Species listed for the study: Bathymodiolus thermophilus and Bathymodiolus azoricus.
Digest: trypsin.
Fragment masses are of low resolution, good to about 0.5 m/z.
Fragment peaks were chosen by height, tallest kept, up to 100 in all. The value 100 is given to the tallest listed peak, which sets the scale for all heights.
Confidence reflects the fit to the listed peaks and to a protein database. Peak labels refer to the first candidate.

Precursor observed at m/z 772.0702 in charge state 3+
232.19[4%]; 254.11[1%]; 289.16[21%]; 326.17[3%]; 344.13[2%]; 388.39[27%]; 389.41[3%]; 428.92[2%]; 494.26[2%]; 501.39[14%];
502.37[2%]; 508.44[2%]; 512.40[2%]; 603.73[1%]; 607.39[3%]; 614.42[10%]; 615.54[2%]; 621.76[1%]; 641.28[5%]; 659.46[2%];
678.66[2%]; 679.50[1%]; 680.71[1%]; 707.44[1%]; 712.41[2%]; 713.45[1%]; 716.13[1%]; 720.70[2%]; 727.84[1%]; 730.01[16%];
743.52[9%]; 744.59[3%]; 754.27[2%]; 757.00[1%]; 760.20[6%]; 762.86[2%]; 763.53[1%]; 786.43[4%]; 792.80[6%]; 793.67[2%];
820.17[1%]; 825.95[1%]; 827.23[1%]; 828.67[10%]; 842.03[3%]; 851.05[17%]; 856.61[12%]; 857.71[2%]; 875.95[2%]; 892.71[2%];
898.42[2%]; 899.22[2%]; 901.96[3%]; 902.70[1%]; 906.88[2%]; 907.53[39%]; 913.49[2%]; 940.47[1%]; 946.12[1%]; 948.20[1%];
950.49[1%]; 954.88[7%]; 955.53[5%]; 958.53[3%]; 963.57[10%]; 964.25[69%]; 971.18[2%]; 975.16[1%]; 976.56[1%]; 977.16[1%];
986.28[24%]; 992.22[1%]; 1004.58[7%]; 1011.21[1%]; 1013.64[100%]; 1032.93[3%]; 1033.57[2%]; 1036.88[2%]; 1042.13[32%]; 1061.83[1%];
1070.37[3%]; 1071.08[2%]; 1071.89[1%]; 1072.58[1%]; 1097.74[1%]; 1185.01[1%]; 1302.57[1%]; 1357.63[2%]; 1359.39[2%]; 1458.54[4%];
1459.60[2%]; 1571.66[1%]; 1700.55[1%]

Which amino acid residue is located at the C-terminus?
R, that is, arginine.

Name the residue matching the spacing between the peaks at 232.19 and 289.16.
The residue matching the gap of 56.97 is glycine (G), residue mass 57.02.

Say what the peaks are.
{"232.19": "y2", "289.16": "y3", "388.39": "y4", "501.39": "y5", "614.42": "y6", "743.52": "y7", "856.61": "y8", "792.80": "y15(2+)", "828.67": "y16(2+)", "901.96": "y17(2+)", "986.28": "y19(2+)", "659.46": "b6", "958.53": "b9", "1302.57": "b12", "730.01": "b14(2+)", "786.43": "b15(2+)", "851.05": "b16(2+)", "907.53": "b17(2+)", "964.25": "b18(2+)", "1013.64": "b19(2+)", "1042.13": "b20(2+)", "326.17": "b3-H2O", "641.28": "b6-H2O", "712.41": "b7-H2O", "842.03": "b16-H2O(2+)", "898.42": "b17-H2O(2+)", "1004.58": "b19-H2O(2+)", "389.41": "y4 13C", "502.37": "y5 13C", "615.54": "y6 13C", "713.45": "b7-H2O 13C", "744.59": "y7 13C", "857.71": "y8 13C"}

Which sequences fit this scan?
ELTPAFADINDDGVLELLVGGR
Assignment confidence: very strong, 99%
Competing matches: n/a